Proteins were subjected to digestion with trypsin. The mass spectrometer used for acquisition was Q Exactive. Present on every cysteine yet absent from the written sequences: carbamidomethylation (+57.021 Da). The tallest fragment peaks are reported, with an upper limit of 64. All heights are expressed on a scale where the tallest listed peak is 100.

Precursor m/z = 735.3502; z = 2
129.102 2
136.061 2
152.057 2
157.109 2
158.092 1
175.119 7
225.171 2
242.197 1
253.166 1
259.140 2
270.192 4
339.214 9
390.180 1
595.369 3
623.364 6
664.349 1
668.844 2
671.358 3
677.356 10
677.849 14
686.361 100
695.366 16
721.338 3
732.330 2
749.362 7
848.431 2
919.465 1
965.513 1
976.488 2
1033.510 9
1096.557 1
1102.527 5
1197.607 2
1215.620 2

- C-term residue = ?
  Residue: arginine (R).

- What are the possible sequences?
  RLS(ph)GGAVPSASMTR
Conf.: 0.99

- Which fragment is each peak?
  157.11 is y1-H2O, 158.09 is y1-NH3, 175.12 is y1, 242.20 is a2, 253.17 is b2-NH3, 259.14 is y2-NH3, 270.19 is b2, 339.21 is b3-H3PO4, 390.18 is y3-NH3, 623.36 is b7-H3PO4, 686.36 is prec-H3PO4^2, 721.34 is b7, 732.33 is y7-NH3, 749.36 is y7, 848.43 is y8, 919.47 is y9, 965.51 is b11-H3PO4, 976.49 is y10, 1033.51 is y11, 1096.56 is b12-H3PO4, 1102.53 is y12-H3PO4, 1197.61 is b13-H3PO4, 1215.62 is y13-H3PO4

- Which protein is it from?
  Protein NDRG4 (Ndrg4, Q8BTG7), residues 296 to 309.

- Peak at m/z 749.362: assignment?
  That peak, m/z 749.362, is y7: the last 7 residues (PSASMTR), charge 1+.

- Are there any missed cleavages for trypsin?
  The peptide has 1, after R1.